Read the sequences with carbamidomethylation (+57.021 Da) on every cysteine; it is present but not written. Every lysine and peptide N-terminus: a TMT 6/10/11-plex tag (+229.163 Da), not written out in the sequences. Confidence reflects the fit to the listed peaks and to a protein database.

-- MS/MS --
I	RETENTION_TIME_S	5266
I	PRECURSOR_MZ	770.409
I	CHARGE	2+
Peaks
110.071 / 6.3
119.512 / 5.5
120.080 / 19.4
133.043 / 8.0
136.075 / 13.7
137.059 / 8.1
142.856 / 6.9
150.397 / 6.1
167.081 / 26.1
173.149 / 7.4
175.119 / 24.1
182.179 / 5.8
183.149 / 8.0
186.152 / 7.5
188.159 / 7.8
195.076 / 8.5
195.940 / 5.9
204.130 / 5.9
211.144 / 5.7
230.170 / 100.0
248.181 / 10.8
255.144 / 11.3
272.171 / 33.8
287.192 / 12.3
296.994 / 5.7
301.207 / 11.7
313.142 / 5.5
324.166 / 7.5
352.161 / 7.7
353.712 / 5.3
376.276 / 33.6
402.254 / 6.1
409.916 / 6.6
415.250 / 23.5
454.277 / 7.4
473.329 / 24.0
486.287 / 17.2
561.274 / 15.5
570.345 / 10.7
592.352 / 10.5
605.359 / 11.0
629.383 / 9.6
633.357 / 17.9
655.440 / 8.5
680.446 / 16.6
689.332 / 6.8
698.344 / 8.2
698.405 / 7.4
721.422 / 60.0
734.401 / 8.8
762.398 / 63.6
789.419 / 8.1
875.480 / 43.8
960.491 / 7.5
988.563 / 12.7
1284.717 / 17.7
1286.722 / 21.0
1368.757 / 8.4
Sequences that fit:
- GQAFELILS[Phospho]PR (prob. 99%)
Modified residues: phosphorylation on S9
Chemical formula: C64[13C]4H112N16[15N]O21P
Explained intensity: 55%
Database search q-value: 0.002
Observed mass: 1538.803 Da
Identified fragments: [(175.119, "y_1"), (272.171, "y_2"), (287.192, "b_1"), (415.250, "b_2"), (486.287, "b_3"), (633.357, "b_4"), (762.398, "b_5"), (875.480, "b_6"), (988.563, "b_7"), (255.144, "y_2-NH3"), (454.277, "y_4-H3PO4"), (324.166, "y_5-H2O++"), (680.446, "y_6-H3PO4"), (605.359, "a_4"), (734.401, "a_5"), (721.422, "precursor-H3PO4++"), (120.080, "immonium F"), (230.170, "intact tag")]

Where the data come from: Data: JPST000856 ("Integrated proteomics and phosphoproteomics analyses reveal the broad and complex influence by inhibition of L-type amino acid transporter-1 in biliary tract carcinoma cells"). Taxon: Homo sapiens. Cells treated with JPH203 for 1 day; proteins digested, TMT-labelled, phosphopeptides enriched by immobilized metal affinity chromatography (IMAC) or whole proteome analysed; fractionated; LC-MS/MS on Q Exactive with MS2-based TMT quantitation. The peptides come from proteins digested with trypsin. MS used: Q Exactive.